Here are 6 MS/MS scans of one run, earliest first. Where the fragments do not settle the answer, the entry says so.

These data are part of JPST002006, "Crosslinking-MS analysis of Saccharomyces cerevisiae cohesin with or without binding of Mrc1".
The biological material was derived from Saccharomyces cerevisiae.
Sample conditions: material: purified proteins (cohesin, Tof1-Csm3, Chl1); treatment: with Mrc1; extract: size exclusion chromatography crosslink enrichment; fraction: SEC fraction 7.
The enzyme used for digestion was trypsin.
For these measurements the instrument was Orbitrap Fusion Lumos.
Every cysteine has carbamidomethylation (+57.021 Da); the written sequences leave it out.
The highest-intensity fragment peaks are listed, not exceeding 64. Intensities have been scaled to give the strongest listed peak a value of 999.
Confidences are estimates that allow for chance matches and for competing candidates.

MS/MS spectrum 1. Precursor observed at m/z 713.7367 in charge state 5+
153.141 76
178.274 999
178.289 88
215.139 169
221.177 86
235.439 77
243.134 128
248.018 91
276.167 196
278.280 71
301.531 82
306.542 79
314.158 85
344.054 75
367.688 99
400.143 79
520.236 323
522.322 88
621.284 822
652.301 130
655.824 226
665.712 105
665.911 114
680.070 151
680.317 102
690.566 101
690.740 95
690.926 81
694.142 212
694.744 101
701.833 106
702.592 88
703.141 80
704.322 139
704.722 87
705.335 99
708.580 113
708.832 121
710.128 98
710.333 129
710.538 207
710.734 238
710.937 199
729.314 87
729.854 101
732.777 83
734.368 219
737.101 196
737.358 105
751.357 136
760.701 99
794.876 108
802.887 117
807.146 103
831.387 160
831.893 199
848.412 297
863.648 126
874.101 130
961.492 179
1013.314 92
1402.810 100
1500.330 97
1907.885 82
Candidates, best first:
- LENAHPKPVQNDDELHENKS(+79.97)VELNLTDETR (confidence 90%)
Fragment matches: 276.17 = y2; 520.24 = y4; 621.28 = y5; 734.37 = y6; 367.69 = y6++; 848.41 = y7; 961.49 = y8; 243.13 = b2; 729.85 = b13++; 831.39 = y7-NH3; 215.14 = a2; 694.14 = prec-H3PO4^5; 710.33 = prec-NH3^5; 710.54 = prec-NH3^5 isotope; 710.73 = prec-NH3^5 2nd isotope; 710.94 = prec-NH3^5 3rd isotope

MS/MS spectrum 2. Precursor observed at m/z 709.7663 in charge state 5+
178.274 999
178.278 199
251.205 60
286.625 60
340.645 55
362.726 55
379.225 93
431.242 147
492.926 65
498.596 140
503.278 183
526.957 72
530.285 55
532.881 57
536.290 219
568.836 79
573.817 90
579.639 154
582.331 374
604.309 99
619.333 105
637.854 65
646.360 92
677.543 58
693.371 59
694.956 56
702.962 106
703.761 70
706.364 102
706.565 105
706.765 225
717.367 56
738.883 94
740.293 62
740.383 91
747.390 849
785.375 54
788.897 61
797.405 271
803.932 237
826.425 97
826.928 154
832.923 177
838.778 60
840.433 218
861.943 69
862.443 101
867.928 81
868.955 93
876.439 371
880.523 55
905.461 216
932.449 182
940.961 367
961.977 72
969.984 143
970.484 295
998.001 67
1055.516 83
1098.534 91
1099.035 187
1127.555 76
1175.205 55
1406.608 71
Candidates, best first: not identified

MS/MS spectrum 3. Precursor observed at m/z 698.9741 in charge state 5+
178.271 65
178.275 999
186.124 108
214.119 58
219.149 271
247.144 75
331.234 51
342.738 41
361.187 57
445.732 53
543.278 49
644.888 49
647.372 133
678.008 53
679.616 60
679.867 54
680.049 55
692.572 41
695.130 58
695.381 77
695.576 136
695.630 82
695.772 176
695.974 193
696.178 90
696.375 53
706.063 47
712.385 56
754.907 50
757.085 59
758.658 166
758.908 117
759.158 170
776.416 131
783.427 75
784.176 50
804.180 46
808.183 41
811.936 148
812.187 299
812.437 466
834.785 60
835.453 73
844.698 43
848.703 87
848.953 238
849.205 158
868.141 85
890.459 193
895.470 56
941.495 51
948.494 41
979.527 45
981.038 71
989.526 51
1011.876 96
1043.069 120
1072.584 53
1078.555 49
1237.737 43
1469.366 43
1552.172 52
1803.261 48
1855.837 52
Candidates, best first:
- VFNVPIHSVNDGKPTQLIKEDGLVNETSQALK (confidence 90%)
Fragment matches: 331.23 = y3; 647.37 = y6; 776.42 = y7; 890.46 = y8; 445.73 = y8++; 989.53 = y9; 695.38 = y19+++; 757.09 = y21+++; 895.47 = y25+++; 247.14 = b2; 361.19 = b3; 834.79 = b23+++; 219.15 = a2; 695.58 = prec-NH3^5; 695.77 = prec-NH3^5 isotope; 695.97 = prec-NH3^5 2nd isotope; 696.18 = prec-NH3^5 3rd isotope

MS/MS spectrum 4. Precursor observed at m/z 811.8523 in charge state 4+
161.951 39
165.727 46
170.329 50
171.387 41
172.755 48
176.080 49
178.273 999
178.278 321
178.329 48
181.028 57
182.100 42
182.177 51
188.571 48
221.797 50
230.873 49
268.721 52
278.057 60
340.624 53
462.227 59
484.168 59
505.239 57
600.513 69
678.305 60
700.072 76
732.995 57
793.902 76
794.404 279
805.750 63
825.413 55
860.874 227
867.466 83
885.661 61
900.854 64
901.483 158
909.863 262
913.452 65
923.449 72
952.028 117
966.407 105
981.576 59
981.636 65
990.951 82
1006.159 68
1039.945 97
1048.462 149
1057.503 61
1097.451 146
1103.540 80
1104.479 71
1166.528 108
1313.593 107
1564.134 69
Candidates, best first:
- HLDVSLEEQDFIPRPYES(+79.97)DSENNDTSK (confidence 40%)
- HLDVSLEEQDFIPRPYESDS(+79.97)ENNDTSK (confidence 40%)
- HLDVSLEEQDFIPRPYESDSENNDTS(+79.97)K (confidence 5%)
- other (confidence 15%)
The fragments leave the site open.
Fragment matches (first sequence): 678.31 = y6; 909.86 = y15++; 966.41 = y16++; 1039.95 = y17++; 1097.45 = y18++; 794.40 = b7; 923.45 = b8; 462.23 = b8++; 1166.53 = b10; 1313.59 = b11; 860.87 = y15-H3PO4++; 900.85 = y15-H2O++; 990.95 = y17-H3PO4++; 1048.46 = y18-H3PO4++

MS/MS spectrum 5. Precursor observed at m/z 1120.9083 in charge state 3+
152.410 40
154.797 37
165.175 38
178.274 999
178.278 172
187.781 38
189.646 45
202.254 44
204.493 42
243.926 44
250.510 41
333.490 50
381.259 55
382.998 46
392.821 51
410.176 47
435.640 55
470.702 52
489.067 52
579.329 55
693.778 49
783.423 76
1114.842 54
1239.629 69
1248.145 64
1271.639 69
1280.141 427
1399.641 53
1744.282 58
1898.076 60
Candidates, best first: unknown

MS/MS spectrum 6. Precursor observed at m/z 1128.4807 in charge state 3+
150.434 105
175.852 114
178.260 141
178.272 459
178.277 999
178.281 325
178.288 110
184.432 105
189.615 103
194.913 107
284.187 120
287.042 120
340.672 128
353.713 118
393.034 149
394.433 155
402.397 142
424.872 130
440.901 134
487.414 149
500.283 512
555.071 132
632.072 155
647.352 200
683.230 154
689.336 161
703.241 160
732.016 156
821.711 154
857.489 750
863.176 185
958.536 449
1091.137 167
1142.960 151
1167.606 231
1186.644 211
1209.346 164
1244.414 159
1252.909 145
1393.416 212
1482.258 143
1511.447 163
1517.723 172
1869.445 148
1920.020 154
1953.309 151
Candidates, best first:
- LQNS(+79.97)ANNNSDDEDVDDEELDITPLFPIDR (confidence 40%)
- LQNSANNNS(+79.97)DDEDVDDEELDITPLFPIDR (confidence 15%)
- other (confidence 45%)
The fragments leave the site open.
Fragment matches (first sequence): 500.28 = y4; 647.35 = y5; 857.49 = y7; 958.54 = y8; 1186.64 = y10